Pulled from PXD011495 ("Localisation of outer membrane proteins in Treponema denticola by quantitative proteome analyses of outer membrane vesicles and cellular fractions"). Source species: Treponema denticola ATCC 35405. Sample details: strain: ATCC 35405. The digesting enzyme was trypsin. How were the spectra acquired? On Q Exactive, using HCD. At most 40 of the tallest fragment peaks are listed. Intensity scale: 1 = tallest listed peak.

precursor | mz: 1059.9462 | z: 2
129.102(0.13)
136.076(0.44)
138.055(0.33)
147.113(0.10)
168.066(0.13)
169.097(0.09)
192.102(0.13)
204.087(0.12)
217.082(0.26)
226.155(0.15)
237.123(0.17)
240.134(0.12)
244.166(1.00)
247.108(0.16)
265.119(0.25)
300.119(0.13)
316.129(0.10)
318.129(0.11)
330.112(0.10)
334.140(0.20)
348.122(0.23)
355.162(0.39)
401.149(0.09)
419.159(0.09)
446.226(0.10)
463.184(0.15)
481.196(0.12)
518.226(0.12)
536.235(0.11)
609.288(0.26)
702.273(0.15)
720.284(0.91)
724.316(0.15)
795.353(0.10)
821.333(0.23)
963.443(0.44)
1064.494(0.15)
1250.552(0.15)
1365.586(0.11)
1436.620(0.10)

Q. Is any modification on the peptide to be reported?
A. None to report.

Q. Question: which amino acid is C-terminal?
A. Lysine (K).

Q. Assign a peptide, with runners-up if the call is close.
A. YTSEMAADGETPAADYSDPK, almost certain, 99%

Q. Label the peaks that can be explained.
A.
147.113: y1+ +K
244.166: y2+ +P
446.226: y4+ +SD
609.288: y5+ +Y
724.316: y6+ +D
795.353: y7+ +A
963.443: y9+ +PA
1064.494: y10+ +T
1250.552: y12+ +GE
1365.586: y13+ +D
1436.620: y14+ +A
265.119: b2+ +YT
481.196: b4+ +SE
129.102: y1-H2O+
226.155: y2-H2O+
247.108: b2-H2O+
334.140: b3-H2O+
463.184: b4-H2O+
237.123: a2+
169.097: int(PA)
217.082: int(SE)
240.134: int(PAA)
300.119: int(SDP)
318.129: int(TSE)
330.112: int(SEM-H2O)
348.122: int(SEM)
355.162: int(PAAD)
419.159: int(SEMA)
518.226: int(PAADY)
136.076: immonium Y